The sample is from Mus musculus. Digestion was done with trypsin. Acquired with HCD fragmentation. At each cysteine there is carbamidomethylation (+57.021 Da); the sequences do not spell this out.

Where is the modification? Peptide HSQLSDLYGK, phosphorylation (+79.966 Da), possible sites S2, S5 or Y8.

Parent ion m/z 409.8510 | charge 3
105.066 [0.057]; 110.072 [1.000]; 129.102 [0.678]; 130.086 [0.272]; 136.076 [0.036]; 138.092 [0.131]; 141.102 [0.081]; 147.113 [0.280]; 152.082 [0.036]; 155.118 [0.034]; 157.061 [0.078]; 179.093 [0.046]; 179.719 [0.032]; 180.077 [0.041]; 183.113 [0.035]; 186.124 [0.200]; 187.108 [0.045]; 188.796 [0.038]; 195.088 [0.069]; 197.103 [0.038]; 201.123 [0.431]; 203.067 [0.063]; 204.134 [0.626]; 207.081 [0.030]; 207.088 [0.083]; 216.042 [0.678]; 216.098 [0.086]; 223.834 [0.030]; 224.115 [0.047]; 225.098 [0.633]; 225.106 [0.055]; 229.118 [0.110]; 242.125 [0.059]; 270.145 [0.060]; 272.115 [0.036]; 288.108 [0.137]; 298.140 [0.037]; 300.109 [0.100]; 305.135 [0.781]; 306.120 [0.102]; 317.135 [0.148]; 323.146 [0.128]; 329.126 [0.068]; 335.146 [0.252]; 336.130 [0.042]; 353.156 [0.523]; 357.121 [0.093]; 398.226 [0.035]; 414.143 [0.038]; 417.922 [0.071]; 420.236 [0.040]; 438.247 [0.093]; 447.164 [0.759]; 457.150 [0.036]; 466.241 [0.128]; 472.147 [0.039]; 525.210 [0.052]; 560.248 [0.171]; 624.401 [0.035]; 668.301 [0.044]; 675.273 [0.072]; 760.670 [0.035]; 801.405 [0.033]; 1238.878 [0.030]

It is on Y8, making the peptide HSQLSDLY[Phospho]GK. Take y3 at 447.164, y4 at 560.248 and y5 at 675.273: this evidence fits Y8 and not S5. The signal assigned to b2 at 225.098, b3 at 353.156 and y3 at 447.164 is compatible with Y8 and not with S2.

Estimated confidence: 99%
Fragment assignments: 147.113 = y1 | 204.134 = y2 | 447.164 = y3 | 560.248 = y4 | 675.273 = y5 | 225.098 = b2 | 353.156 = b3 | 466.241 = b4 | 668.301 = b6 | 129.102 = y1-H2O | 130.086 = y1-NH3 | 186.124 = y2-H2O | 187.108 = y2-NH3 | 272.115 = y4-NH3++ | 207.088 = b2-H2O | 335.146 = b3-H2O | 336.130 = b3-NH3 | 197.103 = a2 | 438.247 = a4 | 183.113 = int LS-H2O | 201.123 = int LS | 203.067 = int SD | 216.098 = int SQ | 229.118 = int DL | 329.126 = int LY[Phospho]-CO | 357.121 = int LY[Phospho] | 414.143 = int LY[Phospho]G | 472.147 = int DLY[Phospho] | 110.072 = Imm-H | 136.076 = Imm-Y | 216.042 = Imm-Y(ph)